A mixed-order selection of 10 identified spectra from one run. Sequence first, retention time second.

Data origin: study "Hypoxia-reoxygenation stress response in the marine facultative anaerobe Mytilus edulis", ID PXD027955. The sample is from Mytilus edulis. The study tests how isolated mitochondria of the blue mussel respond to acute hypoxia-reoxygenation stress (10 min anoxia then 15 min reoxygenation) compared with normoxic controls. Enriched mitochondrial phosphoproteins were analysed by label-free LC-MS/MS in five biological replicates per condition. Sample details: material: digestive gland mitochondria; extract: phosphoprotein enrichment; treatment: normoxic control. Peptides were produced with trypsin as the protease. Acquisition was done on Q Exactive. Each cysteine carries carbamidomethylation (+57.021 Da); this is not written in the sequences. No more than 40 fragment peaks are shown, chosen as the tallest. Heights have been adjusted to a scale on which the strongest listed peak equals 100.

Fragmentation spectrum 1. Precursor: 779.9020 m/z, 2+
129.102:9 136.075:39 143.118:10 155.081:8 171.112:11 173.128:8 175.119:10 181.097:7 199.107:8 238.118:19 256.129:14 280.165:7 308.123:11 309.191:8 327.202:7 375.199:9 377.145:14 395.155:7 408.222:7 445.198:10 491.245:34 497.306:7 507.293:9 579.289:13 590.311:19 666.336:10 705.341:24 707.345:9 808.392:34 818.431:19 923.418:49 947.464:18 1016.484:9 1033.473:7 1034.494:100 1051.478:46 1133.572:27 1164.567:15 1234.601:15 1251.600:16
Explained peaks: {"491.245": "y4+", "590.311": "y5+", "705.341": "y6+", "818.431": "y7+", "947.464": "y8+", "1034.494": "y9+", "1133.572": "y10+", "1234.601": "y11+", "666.336": "y12++", "171.112": "b2+", "129.102": "y1-H2O+", "1016.484": "y9-H2O+", "408.222": "b5-H2O+", "507.293": "b6-H2O+", "143.118": "a2+", "155.081": "internal GP", "181.097": "internal PT-H2O", "199.107": "internal PT", "238.118": "internal GPT-H2O", "256.129": "internal GPT"}
Candidates:
- GLGPTVSEIDVSQEK: 99%
Recorded at 76.4 min

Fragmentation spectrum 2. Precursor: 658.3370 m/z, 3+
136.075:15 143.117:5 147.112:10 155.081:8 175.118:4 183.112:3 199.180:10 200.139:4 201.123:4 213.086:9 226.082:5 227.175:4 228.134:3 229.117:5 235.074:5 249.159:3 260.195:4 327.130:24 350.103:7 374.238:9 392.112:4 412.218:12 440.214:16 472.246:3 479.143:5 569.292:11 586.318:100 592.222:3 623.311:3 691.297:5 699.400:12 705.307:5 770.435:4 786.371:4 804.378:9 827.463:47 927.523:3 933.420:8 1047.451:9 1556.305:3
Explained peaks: {"147.112": "y1+", "260.195": "y2+", "374.238": "y3+", "586.318": "y5+", "699.400": "y6+", "770.435": "y7+", "827.463": "y8+", "227.175": "b2+", "705.307": "b6+", "804.378": "b7+", "933.420": "b8+", "569.292": "y5-NH3+", "786.371": "b7-H2O+", "199.180": "a2+", "183.112": "internal LS-H2O", "200.139": "internal NL-CO", "201.123": "internal LS", "213.086": "internal PD", "228.134": "internal NL", "229.117": "internal EV", "235.074": "internal SM(ox)", "327.130": "internal PDN", "350.103": "internal SM(ox)D", "392.112": "internal M(ox)DE", "440.214": "internal IPDN", "479.143": "internal SM(ox)DE"}
Candidates:
- LLSM(ox)DEVENVGAIPDNLK: 99%
Recorded at 100.4 min

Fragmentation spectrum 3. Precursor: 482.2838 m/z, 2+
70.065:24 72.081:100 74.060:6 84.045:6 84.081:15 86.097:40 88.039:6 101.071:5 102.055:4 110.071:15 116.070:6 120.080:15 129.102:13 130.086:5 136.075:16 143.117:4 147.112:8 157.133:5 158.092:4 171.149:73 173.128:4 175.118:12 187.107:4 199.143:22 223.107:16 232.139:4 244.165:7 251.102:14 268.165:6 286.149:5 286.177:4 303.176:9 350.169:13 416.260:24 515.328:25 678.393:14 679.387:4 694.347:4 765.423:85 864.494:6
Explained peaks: {"175.118": "y1+", "232.139": "y2+", "303.176": "y3+", "416.260": "y4+", "515.328": "y5+", "678.393": "y6+", "765.423": "y7+", "864.494": "y8+", "199.143": "b2+", "286.177": "b3+", "158.092": "y1-NH3+", "286.149": "y3-NH3+", "268.165": "b3-H2O+", "171.149": "a2+", "187.107": "internal VS", "223.107": "internal SY-CO", "251.102": "internal SY", "350.169": "internal VSY", "72.081": "imm(V)", "86.097": "imm(L/I)", "136.075": "imm(Y)"}
Candidates:
- VVSYVIAGR: 99%
Recorded at 52.5 min

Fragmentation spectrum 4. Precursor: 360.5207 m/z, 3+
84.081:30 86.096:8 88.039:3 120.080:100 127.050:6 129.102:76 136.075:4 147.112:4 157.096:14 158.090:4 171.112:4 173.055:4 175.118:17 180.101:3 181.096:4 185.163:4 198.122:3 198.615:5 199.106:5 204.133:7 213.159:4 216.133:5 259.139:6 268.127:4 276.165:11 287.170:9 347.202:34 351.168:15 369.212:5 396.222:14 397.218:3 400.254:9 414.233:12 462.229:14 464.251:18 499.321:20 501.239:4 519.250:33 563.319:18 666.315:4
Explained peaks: {"175.118": "y1+", "276.165": "y2+", "347.202": "y3+", "462.229": "y4+", "519.250": "y5+", "666.315": "y6+", "216.133": "b2+", "157.096": "b3++", "414.233": "b4+", "158.090": "y1-NH3+", "259.139": "y2-NH3+", "501.239": "y5-H2O+", "198.122": "b2-H2O+", "199.106": "b2-NH3+", "396.222": "b4-H2O+", "198.615": "b4-H2O++", "173.055": "internal GD", "84.081": "imm(K-NH3)", "88.039": "imm(D)", "120.080": "imm(F)"}
Candidates:
- KSPTFGDATR: 99%
Recorded at 20.7 min

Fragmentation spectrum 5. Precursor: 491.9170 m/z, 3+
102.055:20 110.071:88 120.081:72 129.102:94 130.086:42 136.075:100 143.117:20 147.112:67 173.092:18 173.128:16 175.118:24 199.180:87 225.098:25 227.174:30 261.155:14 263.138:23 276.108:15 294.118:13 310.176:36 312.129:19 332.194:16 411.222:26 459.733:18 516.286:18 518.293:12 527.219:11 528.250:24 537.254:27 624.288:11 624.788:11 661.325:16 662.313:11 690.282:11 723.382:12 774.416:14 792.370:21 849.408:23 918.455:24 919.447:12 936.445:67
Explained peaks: {"147.112": "y1+", "310.176": "y2+", "411.222": "y3+", "849.408": "y7+", "936.445": "y8+", "537.254": "y9++", "624.288": "y11++", "227.174": "b2+", "129.102": "y1-H2O+", "130.086": "y1-NH3+", "528.250": "y9-H2O++", "199.180": "a2+", "225.098": "internal SH", "294.118": "internal SSH-H2O", "312.129": "internal SSH", "110.071": "imm(H)", "120.081": "imm(F)", "136.075": "imm(Y)", "624.788": "y11++ 13C"}
Candidates:
- LLSSHSGAYFTYK: 99%
Recorded at 57.8 min

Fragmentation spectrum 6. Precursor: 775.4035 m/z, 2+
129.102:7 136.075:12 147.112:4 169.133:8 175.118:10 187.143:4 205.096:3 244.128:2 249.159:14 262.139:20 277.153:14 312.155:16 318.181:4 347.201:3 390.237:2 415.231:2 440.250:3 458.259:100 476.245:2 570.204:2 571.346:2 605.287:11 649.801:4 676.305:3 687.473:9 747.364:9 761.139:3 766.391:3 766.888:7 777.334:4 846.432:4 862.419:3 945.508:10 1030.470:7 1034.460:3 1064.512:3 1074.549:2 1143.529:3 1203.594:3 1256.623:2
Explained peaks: {"175.118": "y1+", "347.201": "y3+", "476.245": "y4+", "605.287": "y5+", "777.334": "y7+", "277.153": "b2+", "390.237": "b3+", "945.508": "b8+", "1074.549": "b9+", "1203.594": "b10+", "1143.529": "y10-NH3+", "1256.623": "y11-NH3+", "249.159": "a2+", "766.391": "precursor-H2O++", "766.888": "precursor-NH3++", "136.075": "imm(Y)"}
Candidates:
- YLLINRGDEETAR: 99%
Recorded at 58.4 min

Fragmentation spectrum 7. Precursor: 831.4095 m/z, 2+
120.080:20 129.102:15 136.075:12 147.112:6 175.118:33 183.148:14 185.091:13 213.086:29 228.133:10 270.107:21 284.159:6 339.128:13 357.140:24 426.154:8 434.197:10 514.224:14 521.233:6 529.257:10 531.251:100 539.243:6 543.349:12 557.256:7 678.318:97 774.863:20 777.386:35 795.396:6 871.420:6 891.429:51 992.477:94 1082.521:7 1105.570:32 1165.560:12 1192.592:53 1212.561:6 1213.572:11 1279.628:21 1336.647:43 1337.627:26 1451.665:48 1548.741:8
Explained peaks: {"175.118": "y1+", "434.197": "y4+", "531.251": "y5+", "678.318": "y6+", "777.386": "y7+", "891.429": "y8+", "992.477": "y9+", "1105.570": "y10+", "1192.592": "y11+", "1279.628": "y12+", "1336.647": "y13+", "1451.665": "y14+", "774.863": "y15++", "557.256": "b6+", "514.224": "y5-NH3+", "539.243": "b6-H2O+", "183.148": "a2+", "529.257": "a6+", "185.091": "internal PS", "213.086": "internal PD", "270.107": "internal PDG", "357.140": "internal PDGS", "120.080": "imm(F)"}
Candidates:
- LPDGSSLTNVFPSGDR: 99%
Recorded at 101.6 min

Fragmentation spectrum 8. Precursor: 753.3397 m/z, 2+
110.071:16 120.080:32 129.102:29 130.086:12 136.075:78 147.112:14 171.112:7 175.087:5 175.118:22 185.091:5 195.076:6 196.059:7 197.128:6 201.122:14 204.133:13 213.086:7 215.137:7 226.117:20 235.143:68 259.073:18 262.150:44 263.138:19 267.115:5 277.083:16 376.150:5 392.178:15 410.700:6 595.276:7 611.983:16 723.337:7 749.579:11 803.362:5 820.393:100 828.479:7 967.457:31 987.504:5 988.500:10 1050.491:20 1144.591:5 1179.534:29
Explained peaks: {"175.118": "y1+", "262.150": "y2+", "595.276": "y5+", "723.337": "y6+", "820.393": "y7+", "410.700": "y7++", "967.457": "y8+", "263.138": "b2+", "392.178": "b3+", "803.362": "y7-NH3+", "1050.491": "y9-CH4SO+", "1179.534": "y10-CH4SO+", "235.143": "a2+", "226.117": "internal PQ", "259.073": "internal EM(ox)-H2O", "277.083": "internal EM(ox)", "376.150": "internal VEM(ox)", "120.080": "imm(F)", "136.075": "imm(Y)"}
Candidates:
- YVEM(ox)FPQFADSR: 99%
Recorded at 86.3 min

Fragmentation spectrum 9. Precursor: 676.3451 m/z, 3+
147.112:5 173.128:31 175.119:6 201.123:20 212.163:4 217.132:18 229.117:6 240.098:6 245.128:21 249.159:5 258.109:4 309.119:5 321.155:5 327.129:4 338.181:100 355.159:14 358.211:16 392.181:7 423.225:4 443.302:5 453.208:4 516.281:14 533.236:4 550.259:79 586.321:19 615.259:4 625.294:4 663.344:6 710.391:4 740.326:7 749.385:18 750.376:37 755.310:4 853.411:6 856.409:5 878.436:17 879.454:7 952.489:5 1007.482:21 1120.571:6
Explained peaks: {"175.119": "y1+", "338.181": "y2+", "453.208": "y3+", "550.259": "y4+", "663.344": "y5+", "750.376": "y6+", "878.436": "y7+", "1007.482": "y8+", "1120.571": "y9+", "516.281": "b5+", "321.155": "y2-NH3+", "533.236": "y4-NH3+", "173.128": "internal SI-CO", "201.123": "internal SI", "217.132": "internal PF-CO", "229.117": "internal ID", "240.098": "internal EQ-H2O", "245.128": "internal PF", "258.109": "internal EQ", "358.211": "internal PFL", "392.181": "internal IDY", "586.321": "internal PFLID", "749.385": "internal PFLIDY"}
Candidates:
- ASPFLIDYIEQSIPDYR: 99%
Recorded at 147.5 min

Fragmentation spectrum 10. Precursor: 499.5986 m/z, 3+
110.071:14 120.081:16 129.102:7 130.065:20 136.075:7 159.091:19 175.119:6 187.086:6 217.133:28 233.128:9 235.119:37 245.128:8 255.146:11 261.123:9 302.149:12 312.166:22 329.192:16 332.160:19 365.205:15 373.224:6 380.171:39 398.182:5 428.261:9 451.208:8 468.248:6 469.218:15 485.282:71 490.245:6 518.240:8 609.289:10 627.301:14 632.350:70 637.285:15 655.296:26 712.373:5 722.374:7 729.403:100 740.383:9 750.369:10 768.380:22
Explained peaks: {"175.119": "y1+", "329.192": "y3+", "428.261": "y4+", "485.282": "y5+", "632.350": "y6+", "729.403": "y7+", "365.205": "y7++", "235.119": "b2+", "398.182": "b3+", "469.218": "b4+", "655.296": "b5+", "768.380": "b6+", "255.146": "y2-NH3+", "312.166": "y3-NH3+", "712.373": "y7-NH3+", "380.171": "b3-H2O+", "451.208": "b4-H2O+", "637.285": "b5-H2O+", "750.369": "b6-H2O+", "627.301": "a5+", "740.383": "a6+", "217.133": "internal PF-CO", "233.128": "internal PY-CO", "245.128": "internal PF", "261.123": "internal PY", "302.149": "internal PFG", "332.160": "internal PYA", "518.240": "internal PYAW", "110.071": "imm(H)", "120.081": "imm(F)", "136.075": "imm(Y)", "159.091": "imm(W)"}
Candidates:
- HPYAWLPFGVGPR: 99%
Recorded at 100.3 min